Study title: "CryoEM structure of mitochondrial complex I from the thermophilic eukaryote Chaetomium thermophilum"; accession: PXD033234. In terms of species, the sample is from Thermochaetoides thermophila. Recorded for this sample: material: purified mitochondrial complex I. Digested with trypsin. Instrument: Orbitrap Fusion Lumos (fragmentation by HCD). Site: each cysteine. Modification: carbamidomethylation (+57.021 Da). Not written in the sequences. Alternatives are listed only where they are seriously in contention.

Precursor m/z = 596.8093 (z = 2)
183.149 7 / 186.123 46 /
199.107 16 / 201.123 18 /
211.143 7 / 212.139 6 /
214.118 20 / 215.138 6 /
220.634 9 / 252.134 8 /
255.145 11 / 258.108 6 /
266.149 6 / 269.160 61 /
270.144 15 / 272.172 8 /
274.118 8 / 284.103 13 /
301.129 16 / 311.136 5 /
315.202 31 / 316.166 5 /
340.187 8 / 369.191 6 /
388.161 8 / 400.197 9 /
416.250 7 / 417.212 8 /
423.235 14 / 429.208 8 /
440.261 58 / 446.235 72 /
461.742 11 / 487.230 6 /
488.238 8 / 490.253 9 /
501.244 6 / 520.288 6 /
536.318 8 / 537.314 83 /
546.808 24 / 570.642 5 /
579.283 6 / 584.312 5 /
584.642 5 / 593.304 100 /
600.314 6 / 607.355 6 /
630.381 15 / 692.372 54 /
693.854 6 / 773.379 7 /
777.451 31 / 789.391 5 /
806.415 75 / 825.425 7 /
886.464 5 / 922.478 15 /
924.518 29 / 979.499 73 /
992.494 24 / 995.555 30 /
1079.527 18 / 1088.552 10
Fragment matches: b2 (201.123) | b3-H2O (369.191) | internal SWN (388.161) | internal WNV (400.197) | y4-NH3 (429.208) | y4 (446.235) | internal SWNV (487.230) | y8-NH3^2+ (488.238) | b4 (501.244) | y5 (593.304) | b5 (600.314) | y6 (692.372) | y7-NH3 (789.391) | y7 (806.415) | y8 (992.494) | y9 (1079.527)
Peptide call: LSWNVFPSSR
Chance of being right: 0.99
Alternatives: -
Modified residues: none; Elemental formula: C55H81N15O15; Calculated monoisotopic mass: 1191.6037 Da; Precursor mass error: +0.3 ppm; Explained intensity: 35%; Organism: Chaetomium thermophilum; Measured neutral mass: 1191.604 Da; Order taken from the database: P7-R10
Probable co-eluting peptide: TPAFFTLTPAK/2 at m/z 597.33, with b2 (199.107) | b3 (270.144) | y3 (315.202) | y4 (416.250) | b4 (417.212) | y6 (630.381) | y7 (777.451) | y8 (924.518) | y9 (995.555)